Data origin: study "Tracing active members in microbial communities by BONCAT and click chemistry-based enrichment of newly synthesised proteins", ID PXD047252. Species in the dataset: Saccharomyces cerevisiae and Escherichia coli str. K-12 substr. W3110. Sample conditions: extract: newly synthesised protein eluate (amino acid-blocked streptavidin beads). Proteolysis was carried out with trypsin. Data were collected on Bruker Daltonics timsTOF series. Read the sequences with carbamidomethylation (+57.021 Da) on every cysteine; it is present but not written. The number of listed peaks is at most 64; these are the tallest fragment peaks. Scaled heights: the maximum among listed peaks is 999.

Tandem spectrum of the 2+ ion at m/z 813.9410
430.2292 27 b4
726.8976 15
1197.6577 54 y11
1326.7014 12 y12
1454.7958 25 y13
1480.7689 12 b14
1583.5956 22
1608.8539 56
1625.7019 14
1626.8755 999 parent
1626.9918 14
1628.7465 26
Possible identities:
- ATKEPIKNEANNGLK, 90%
Calculated mass: 1625.8737 Da
Precursor mass error: -3.8 ppm
Intensity explained: 89%
Bond coverage: 4 of 14